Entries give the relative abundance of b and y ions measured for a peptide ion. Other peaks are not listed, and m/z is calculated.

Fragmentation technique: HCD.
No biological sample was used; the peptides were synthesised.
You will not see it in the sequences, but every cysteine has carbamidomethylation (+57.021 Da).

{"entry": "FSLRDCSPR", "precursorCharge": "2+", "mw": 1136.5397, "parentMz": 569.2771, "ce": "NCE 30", "m_z": [519.2344, 619.3198, 175.1190, 634.2614, 866.3825], "h": [100, 100, 33, 33, 33], "assignment": ["y4", "b5", "y1", "y5", "b7"]}

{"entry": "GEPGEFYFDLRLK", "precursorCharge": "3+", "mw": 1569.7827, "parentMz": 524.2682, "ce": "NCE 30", "m_z": [692.8666, 529.3820, 187.0713, 644.3402, 791.4774, 284.1241, 644.4090, 954.5407, 265.1947, 617.2566, 551.3082, 1101.6091, 322.7081, 470.1881, 615.8295, 1287.6732, 147.1128, 416.2980, 780.3199, 396.2423, 477.7740, 927.3883, 1230.6517, 260.1969], "h": [100, 29, 28, 28, 27, 23, 20, 19, 15, 15, 11, 10, 9, 8, 8, 7, 6, 6, 6, 5, 4, 4, 4, 2], "assignment": ["y11^2", "y4", "b2", "y10^2", "y6", "b3", "y5", "y7", "y4^2", "b6", "y8^2", "y8", "y5^2", "b5", "y9^2", "y10", "y1", "y3", "b7", "y6^2", "y7^2", "b8", "y9", "y2"]}

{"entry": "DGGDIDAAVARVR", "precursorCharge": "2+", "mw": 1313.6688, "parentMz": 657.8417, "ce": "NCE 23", "m_z": [600.3282, 371.7378, 485.7932, 175.1190, 345.1041, 573.2151, 742.4683, 429.2512, 458.1881, 571.8174, 1140.5643, 274.1874, 857.4952], "h": [100, 56, 43, 6, 6, 4, 3, 2, 2, 2, 2, 1, 1], "assignment": ["y12^2", "y7^2", "y9^2", "y1", "b4", "b6", "y7", "y8^2", "b5", "y11^2", "b12", "y2", "y8"]}

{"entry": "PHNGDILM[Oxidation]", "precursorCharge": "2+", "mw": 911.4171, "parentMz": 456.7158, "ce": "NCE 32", "m_z": [166.0532, 521.2103, 634.2944, 235.1190, 279.1373, 747.3784, 349.1619, 261.1088, 406.1833], "h": [100, 41, 38, 26, 22, 10, 5, 3, 2], "assignment": ["y1", "b5", "b6", "b2", "y2", "b7", "b3", "b5^2", "b4"]}